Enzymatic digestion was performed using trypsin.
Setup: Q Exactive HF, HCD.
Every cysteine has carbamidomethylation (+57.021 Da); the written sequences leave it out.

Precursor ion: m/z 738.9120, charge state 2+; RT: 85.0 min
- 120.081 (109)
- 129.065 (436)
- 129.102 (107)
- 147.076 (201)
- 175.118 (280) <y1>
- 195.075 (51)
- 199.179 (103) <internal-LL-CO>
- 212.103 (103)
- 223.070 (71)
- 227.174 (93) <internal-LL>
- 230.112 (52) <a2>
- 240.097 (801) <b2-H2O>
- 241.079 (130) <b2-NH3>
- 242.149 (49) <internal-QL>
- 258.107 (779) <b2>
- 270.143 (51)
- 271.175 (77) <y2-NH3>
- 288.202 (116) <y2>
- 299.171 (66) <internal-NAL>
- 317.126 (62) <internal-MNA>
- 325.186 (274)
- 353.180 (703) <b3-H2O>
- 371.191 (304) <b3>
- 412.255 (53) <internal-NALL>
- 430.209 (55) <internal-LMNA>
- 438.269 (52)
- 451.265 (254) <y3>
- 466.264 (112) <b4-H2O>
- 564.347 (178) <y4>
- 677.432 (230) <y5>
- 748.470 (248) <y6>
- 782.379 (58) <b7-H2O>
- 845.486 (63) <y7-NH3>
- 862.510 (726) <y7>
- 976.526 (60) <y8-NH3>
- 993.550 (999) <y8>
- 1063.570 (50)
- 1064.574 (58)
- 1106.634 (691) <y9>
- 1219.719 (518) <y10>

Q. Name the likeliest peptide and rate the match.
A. {"EQLLMNALLYLR": "99%"}

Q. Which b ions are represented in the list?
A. b2 and b3.

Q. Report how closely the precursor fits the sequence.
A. The theoretical value, m/z 738.9158, yields a relative error of -5.1 ppm.

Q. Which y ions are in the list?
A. y1, y2, y3, y4, y5, y6, y7, y8, y9 and y10.